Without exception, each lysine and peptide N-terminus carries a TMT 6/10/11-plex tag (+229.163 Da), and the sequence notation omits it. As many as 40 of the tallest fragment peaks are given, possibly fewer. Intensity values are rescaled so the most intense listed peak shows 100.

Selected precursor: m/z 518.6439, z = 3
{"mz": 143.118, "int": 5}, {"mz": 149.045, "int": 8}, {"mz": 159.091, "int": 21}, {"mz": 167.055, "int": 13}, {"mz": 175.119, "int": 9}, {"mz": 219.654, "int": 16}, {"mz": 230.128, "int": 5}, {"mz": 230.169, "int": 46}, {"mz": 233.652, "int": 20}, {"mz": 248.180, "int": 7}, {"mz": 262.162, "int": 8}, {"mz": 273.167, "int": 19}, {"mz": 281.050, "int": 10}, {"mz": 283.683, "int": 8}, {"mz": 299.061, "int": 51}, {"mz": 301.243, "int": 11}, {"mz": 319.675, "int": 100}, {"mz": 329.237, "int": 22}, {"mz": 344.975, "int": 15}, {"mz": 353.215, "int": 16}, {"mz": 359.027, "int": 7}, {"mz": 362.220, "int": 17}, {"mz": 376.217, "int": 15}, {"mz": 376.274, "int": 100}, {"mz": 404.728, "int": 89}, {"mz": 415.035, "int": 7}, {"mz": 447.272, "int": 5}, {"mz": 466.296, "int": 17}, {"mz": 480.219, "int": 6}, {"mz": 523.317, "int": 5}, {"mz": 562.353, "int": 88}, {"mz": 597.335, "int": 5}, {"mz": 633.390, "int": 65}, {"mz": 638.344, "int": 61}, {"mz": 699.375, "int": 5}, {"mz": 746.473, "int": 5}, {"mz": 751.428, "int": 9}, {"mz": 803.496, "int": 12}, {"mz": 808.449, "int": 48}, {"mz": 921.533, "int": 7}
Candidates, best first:
  VHGDLGLAWK, probability 99%
Mods: only the fixed ones
Elemental formula: C67[13C]8H118N16[15N]2O17
Explained intensity: 78%
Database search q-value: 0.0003
Protein match: Chitinase-like protein Idgf2 (Idgf2, Q9V3D4)
Protein's organism: Drosophila melanogaster
Matched peaks: 376.27 [y1], 562.35 [y2], 633.39 [y3], 746.47 [y4], 803.50 [y5], 329.24 [b1], 466.30 [b2], 233.65 [b2²⁺], 523.32 [b3], 262.16 [b3²⁺], 638.34 [b4], 319.68 [b4²⁺], 751.43 [b5], 376.22 [b5²⁺], 808.45 [b6], 404.73 [b6²⁺], 921.53 [b7], 273.17 [y2-NH3²⁺], 301.24 [a1], 159.09 [imm. W], 230.17 [intact tag]

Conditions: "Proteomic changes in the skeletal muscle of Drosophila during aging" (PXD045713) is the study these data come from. Material from Drosophila melanogaster was analysed. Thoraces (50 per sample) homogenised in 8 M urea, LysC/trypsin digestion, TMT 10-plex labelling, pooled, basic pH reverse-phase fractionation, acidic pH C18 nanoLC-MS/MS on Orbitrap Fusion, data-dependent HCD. Proteins were digested with trypsin. MS2 spectra: HCD, acquired on Orbitrap Fusion.